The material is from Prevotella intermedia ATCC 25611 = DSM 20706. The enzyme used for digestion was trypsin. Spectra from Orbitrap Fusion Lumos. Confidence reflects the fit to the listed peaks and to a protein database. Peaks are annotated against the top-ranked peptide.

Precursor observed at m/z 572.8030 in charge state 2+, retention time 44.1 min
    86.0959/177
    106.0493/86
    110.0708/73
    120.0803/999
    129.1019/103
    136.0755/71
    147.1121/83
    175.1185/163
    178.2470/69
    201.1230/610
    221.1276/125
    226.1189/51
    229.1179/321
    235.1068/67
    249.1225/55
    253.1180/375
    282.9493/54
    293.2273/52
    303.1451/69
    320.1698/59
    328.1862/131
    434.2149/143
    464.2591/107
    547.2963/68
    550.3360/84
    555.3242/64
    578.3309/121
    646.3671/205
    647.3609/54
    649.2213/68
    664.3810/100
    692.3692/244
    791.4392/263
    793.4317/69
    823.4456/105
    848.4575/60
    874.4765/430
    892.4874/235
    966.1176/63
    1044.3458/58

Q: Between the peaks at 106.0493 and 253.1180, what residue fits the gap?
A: Gap: 147.0687 | Match: phenylalanine (F) | Residue mass: 147.0684

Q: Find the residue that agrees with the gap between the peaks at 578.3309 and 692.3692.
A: Difference 114.0383, in line with asparagine (N) (residue mass 114.0429).

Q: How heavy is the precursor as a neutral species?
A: Neutral mass = 2 × (m/z − 1.00728) = 1143.591 Da.

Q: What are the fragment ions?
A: 106.0493 is y1, 253.1180 is y2, 229.1179 is b2, 328.1862 is b3, 578.3309 is b5, 692.3692 is b6, 791.4392 is b7, 892.4874 is b8, 235.1068 is y2-18, 874.4765 is b8-18, 201.1230 is a2, 550.3360 is a5, 664.3810 is a6, 221.1276 is int TF-28, 249.1225 is int TF, 464.2591 is int VLHN, 86.0959 is L/I immonium, 110.0708 is H immonium, 120.0803 is F immonium

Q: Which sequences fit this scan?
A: DIVLHNVTFS
Posterior probability: 99%
Next best: none found

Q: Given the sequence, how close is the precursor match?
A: The calculated m/z comes out at 572.8035, for an error of -0.9 ppm.